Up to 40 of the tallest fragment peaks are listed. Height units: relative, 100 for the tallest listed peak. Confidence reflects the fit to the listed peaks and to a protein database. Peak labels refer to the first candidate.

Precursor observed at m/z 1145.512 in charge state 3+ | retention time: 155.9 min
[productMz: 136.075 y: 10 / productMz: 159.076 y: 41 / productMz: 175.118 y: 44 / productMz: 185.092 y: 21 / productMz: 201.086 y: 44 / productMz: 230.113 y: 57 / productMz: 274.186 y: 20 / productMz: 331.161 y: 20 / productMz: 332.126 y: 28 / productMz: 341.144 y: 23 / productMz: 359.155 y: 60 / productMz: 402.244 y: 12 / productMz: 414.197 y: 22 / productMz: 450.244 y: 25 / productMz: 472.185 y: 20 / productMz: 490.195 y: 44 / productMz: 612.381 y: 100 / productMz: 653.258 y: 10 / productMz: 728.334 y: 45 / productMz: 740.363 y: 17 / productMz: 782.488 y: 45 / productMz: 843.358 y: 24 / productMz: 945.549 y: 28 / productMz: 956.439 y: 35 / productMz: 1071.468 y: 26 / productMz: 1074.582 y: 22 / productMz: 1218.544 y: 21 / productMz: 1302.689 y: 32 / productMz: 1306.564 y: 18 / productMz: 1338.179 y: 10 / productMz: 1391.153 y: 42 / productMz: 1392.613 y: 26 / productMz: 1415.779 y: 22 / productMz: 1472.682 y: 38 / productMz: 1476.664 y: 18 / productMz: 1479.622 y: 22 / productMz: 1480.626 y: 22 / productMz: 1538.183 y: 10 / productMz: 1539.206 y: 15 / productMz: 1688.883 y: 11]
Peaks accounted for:
* 136.075 = imm(Y)
* 159.076 = b2+
* 175.118 = y1+
* 185.092 = PS internal
* 201.086 = AE internal
* 230.113 = b3+
* 331.161 = a4+
* 332.126 = AEM internal
* 341.144 = b4-H2O+
* 359.155 = b4+
* 450.244 = y3+
* 472.185 = b5-H2O+
* 490.195 = b5+
* 653.258 = b6+
* 728.334 = y5+
* 843.358 = y6+
* 956.439 = y7+
* 1071.468 = y8+
* 1218.544 = y9+
* 1391.153 = y25++
* 1392.613 = y11+
* 1472.682 = y26++
* 1479.622 = y12+
* 1480.626 = y12+ iso1
* 1538.183 = y27++
Matches:
#1 SAAEMYGSVTEHPSPSPLLSSSFDLDYDFQR via the M+1 peak: 0.90
Chemical formula: C151H221N37O53S
Calculated monoisotopic mass: 3432.5456 Da
Backbone bonds with an ion: 14 of 30
Observed mass: 3433.514 Da (M+1 peak)
Stretches of unproven order: S1-A2, G7-L19, Y27-D28, F29-Q30

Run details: Sample origin: Homo sapiens. Conditions of this sample: method: strong cation exchange fractionation; extract: strong cation exchange peptide fraction; fraction: SCX fraction 5. The protease here was trypsin. Fragmentation technique: HCD.